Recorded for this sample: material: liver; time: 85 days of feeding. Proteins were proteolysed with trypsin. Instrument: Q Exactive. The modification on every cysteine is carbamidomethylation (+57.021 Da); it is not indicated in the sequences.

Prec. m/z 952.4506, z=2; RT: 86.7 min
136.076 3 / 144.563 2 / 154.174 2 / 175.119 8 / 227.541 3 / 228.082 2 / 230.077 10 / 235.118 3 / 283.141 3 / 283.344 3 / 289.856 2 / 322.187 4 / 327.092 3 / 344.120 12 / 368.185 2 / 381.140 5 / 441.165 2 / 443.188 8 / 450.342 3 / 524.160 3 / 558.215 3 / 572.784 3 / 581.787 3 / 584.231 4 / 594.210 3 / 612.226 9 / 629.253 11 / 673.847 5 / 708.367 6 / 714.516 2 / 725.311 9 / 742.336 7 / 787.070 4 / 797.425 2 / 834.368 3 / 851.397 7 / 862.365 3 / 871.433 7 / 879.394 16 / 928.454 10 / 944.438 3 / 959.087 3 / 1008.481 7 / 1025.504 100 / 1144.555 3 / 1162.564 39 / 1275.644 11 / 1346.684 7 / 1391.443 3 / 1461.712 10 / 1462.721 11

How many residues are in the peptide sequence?
A total of 17 residues.

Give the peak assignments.
- 175.12: y1 +R
- 708.37: y6
- 871.43: y7 +Y
- 928.45: y8 +G
- 1025.50: y9 +P
- 1162.56: y10 +H
- 581.79: y10²⁺
- 1275.64: y11 +I
- 1346.68: y12 +A
- 673.85: y12²⁺
- 1461.71: y13 +D
- 230.08: b2 +DN
- 344.12: b3 +N
- 443.19: b4 +V
- 558.22: b5 +D
- 629.25: b6 +A
- 742.34: b7 +I
- 879.39: b8 +H
- 1008.48: y9-NH3
- 1144.56: y10-H2O
- 572.78: y10-H2O²⁺
- 327.09: b3-NH3
- 612.23: b6-NH3
- 725.31: b7-NH3
- 862.37: b8-NH3
- 851.40: a8
- 235.12: internal HP
- 322.19: internal AIH
- 136.08: immonium Y
- 1462.72: y13 M+1

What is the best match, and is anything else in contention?
DNNVDAIHPGYGFLSER 99%

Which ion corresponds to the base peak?
m/z 1025.504 corresponds to y9, i.e. the last 9 residues (PGYGFLSER), charge 1+.

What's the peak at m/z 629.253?
The ion observed at m/z 629.253 is b6. It represents the first 6 residues (DNNVDA), charge 1+.